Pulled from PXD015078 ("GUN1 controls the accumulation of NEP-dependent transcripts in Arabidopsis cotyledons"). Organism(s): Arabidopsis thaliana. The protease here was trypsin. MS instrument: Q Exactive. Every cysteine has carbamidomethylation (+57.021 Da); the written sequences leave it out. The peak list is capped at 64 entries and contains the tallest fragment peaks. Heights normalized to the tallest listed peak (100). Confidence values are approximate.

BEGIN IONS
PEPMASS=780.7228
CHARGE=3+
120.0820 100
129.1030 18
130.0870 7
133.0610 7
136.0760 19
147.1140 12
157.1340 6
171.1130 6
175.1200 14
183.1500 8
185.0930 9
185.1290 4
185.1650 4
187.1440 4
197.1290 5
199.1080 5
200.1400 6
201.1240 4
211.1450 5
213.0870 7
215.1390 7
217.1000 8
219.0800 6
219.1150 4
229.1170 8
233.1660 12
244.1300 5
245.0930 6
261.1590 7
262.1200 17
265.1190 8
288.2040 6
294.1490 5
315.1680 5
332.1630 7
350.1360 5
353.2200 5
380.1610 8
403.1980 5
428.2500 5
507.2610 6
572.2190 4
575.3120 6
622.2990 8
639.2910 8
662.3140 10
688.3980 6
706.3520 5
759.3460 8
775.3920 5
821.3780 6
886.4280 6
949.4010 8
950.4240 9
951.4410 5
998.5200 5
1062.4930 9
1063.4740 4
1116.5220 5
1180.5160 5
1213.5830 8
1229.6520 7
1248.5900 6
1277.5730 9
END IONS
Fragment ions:
immonium F: 120.08
y1-H2O: 129.10
a2: 233.17
y1: 147.11
y11: 1277.57
y8: 950.42
y11++: 639.29
y1-NH3: 130.09
b2: 261.16
b6: 575.31
y8-CH4SO: 886.43
b7: 688.40
y7: 821.38
y4: 507.26
y10-CH4SO: 1116.52
internal-SGV: 244.13
y2: 294.15
y6: 706.35
internal-SGVA: 315.17
y10: 1180.52
internal-PTEED: 572.22
Proposed sequence: IFSGVALVEFPTEEDAQNVM[Oxidation]K
ID confidence: 99%
Alternative assignments: -
Modifications: oxidation on M20; Chemical formula: C104H162N24O35S; Calculated mass: 2339.1355 Da; Precursor error: +4.7 ppm; Backbone bonds with an ion: 11 of 20; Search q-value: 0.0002; Protein match: La protein 1 (LA1, Q93ZV7); Taxon: Arabidopsis thaliana; Residues whose order the peaks leave open: I1-F2, S3-A6, V8-F10, T12-E13, A16-Q17, N18-V19